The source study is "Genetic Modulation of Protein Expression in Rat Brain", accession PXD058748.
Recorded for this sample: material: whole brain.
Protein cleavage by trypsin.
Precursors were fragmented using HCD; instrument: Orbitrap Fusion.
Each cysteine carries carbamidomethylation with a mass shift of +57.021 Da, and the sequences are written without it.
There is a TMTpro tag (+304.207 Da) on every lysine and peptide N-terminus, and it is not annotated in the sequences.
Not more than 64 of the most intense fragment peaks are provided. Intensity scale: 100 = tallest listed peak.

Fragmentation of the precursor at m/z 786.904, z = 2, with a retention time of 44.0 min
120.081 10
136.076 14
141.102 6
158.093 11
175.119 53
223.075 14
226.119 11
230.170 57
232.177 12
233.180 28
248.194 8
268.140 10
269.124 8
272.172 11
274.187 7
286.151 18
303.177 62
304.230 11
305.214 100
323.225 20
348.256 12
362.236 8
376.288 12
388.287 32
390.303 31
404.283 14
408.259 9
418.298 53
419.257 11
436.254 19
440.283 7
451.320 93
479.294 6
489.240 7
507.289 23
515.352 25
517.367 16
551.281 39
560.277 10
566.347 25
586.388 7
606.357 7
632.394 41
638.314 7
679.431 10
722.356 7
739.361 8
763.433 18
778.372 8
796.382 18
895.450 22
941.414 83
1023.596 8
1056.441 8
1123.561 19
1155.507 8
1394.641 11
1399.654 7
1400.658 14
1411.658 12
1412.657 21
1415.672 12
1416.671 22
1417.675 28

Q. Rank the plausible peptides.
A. LVDMYSAGEQR (prob. 0.99)

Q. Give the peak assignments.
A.
| m/z | ion |
|---|---|
| 136.076 | Imm-Y |
| 158.093 | y1-NH3 |
| 175.119 | y1 |
| 286.151 | y2-NH3 |
| 303.177 | y2 |
| 305.214 | cleaved tag |
| 390.303 | a1 |
| 418.298 | b1 |
| 489.240 | y4 |
| 517.367 | b2 |
| 560.277 | y5 |
| 632.394 | b3 |
| 763.433 | b4 |
| 941.414 | y8 |
| 1056.441 | y9 |
| 1155.507 | y10 |

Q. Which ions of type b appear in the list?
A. b1, b2, b3 and b4.